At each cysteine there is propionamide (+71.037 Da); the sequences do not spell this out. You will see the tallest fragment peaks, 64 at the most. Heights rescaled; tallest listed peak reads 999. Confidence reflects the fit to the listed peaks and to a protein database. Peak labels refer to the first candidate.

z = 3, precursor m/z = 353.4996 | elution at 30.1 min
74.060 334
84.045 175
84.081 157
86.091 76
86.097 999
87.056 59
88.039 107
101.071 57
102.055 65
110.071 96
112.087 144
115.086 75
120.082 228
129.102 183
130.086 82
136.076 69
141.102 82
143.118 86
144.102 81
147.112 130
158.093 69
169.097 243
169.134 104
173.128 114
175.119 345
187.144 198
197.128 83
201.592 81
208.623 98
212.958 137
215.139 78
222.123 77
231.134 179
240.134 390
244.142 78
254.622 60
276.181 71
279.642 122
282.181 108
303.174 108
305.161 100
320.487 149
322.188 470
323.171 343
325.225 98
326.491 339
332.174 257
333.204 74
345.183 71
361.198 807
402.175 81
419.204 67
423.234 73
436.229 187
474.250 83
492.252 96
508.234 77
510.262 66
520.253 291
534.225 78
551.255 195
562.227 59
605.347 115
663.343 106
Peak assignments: y1 = 175.119, y2 = 322.188, y3 = 436.229, y4 = 551.255, b3 = 361.198, b4 = 508.234, b4++ = 254.622, y1-NH3 = 158.093, y2-NH3 = 305.161, y3-NH3 = 419.204, y4-NH3 = 534.225, a2 = 276.181, a3 = 333.204, immonium N = 87.056, immonium D = 88.039, immonium R-NH3 = 112.087, immonium F = 120.082
Top hit: RFGM[+15.9949]DNFR [secure, 99%]
Calculated mass: 1057.4763 Da; Intensity explained: 30%; Cleavages seen: 5 of 7; Precursor neutral mass: 1057.477 Da; Order taken from the database: R1-G3

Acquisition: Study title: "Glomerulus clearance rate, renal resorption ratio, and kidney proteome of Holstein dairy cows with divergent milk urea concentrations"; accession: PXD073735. Material from Bos taurus was analysed. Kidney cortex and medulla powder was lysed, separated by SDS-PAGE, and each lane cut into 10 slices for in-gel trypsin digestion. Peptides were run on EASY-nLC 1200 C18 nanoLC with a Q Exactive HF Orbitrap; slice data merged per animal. Sample details: strain: German Holstein; material: kidney cortex and medulla; medium: total mixed ration, 15% crude protein. Digest: trypsin. The instrument in this experiment was Q Exactive HF.